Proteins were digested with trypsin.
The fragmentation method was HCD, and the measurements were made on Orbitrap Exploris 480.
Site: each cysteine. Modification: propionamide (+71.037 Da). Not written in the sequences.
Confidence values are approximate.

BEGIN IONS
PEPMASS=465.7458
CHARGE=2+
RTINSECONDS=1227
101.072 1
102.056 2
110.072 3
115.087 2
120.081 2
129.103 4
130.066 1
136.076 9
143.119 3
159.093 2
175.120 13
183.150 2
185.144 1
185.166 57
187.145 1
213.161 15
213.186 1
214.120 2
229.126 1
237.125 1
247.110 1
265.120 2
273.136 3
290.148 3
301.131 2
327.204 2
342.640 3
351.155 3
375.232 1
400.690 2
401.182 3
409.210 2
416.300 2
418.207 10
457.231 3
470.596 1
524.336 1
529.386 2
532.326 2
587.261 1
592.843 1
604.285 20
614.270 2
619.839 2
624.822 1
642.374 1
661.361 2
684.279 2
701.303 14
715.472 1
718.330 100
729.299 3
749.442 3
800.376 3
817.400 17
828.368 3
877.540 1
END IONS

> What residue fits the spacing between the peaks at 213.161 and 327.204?
A residue mass of 114.043, that of asparagine (N), matches the observed gap of 114.043.

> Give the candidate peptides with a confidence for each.
LVNWQDR
Chance of being right: 99%
Runners-up: none found

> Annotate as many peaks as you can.
101.07 is Q immonium; 159.09 is W immonium; 175.12 is y1; 185.17 is a2; 213.16 is b2; 214.12 is internal VN; 273.14 is internal NW-CO; 290.15 is y2; 301.13 is internal NW; 327.20 is b3; 351.16 is y5-NH3++; 400.69 is y6-NH3++; 401.18 is y3-NH3; 418.21 is y3; 457.23 is prec-NH3++; 587.26 is y4-NH3; 604.29 is y4; 701.30 is y5-NH3; 718.33 is y5; 800.38 is y6-NH3; 817.40 is y6

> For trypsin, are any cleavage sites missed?
Missed sites: 0.